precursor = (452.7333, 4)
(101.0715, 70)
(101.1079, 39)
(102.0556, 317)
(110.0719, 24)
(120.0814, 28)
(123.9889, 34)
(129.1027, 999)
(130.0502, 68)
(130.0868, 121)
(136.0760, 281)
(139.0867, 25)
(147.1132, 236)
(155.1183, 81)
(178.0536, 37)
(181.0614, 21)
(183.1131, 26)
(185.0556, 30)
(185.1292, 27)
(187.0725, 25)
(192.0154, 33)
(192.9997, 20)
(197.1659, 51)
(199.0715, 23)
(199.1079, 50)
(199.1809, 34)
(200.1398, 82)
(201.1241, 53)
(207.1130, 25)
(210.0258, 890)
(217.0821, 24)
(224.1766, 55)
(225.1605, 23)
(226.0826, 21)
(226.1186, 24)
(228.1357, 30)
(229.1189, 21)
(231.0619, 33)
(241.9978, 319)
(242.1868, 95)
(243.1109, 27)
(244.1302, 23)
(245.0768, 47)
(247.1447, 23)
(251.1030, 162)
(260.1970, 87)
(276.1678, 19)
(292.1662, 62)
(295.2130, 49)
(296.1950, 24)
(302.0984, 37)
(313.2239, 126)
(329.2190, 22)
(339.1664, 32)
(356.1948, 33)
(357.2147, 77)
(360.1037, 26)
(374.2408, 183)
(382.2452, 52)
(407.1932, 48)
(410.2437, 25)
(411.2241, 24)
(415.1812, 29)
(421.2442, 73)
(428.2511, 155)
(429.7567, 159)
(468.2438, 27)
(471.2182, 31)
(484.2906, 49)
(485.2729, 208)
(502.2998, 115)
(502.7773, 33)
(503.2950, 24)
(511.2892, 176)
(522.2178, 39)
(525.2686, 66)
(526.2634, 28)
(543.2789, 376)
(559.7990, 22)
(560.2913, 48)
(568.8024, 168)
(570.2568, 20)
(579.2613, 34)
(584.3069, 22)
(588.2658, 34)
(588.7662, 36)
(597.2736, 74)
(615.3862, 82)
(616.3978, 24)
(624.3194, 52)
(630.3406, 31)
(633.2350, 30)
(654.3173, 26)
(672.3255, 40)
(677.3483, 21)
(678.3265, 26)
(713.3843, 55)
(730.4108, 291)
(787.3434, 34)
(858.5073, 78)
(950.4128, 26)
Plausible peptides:
  KLADDEDYKDIQNLK, probability 99%
Calculated monoisotopic mass: 1806.9000 Da
Share of listed intensity explained: 71%
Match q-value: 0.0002
Order taken from the database: K1-L2
Peak assignments: [(129.1027, "y1-H2O"), (543.2789, "b5"), (102.0556, "imm(E)"), (730.4108, "y6"), (136.0760, "imm(Y)"), (147.1132, "y1"), (485.2729, "y4-NH3"), (374.2408, "y3"), (511.2892, "y8++"), (568.8024, "y9++"), (429.7567, "y7++"), (428.2511, "b4"), (313.2239, "b3"), (130.0868, "y1-NH3"), (502.2998, "y4"), (242.1868, "b2"), (260.1970, "y2"), (615.3862, "y5"), (200.1398, "int NL-CO"), (858.5073, "y7"), (357.2147, "y3-NH3"), (597.2736, "b10++"), (421.2442, "y7-NH3++"), (101.0715, "imm(Q)"), (525.2686, "b5-H2O"), (292.1662, "int YK"), (713.3843, "y6-NH3"), (224.1766, "b2-H2O"), (201.1241, "int DI-CO"), (624.3194, "y10-H2O++"), (295.2130, "b3-H2O"), (484.2906, "y4-H2O"), (407.1932, "int DYK"), (560.2913, "y9-NH3++"), (245.0768, "int DE"), (672.3255, "b6"), (101.1079, "a1"), (522.2178, "int DYKD"), (302.0984, "int ADD"), (588.7662, "b10-H2O++ isotope"), (787.3434, "b7"), (588.2658, "b10-H2O++"), (356.1948, "int IQN"), (231.0619, "int DD"), (502.7773, "y8-NH3++"), (471.2182, "int DIQN"), (228.1357, "int NL"), (415.1812, "int LADD"), (243.1109, "int QN"), (185.1292, "int LA"), (360.1037, "int DDE"), (950.4128, "b8"), (654.3173, "b6-H2O"), (187.0725, "int AD"), (410.2437, "b4-H2O"), (296.1950, "b3-NH3"), (411.2241, "b4-NH3"), (217.0821, "int DE-CO"), (244.1302, "int KD"), (225.1605, "b2-NH3"), (559.7990, "y9-H2O++"), (229.1189, "int DI")]

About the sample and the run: Proteins were proteolysed with trypsin. Mass spectrometer used: Q Exactive Plus.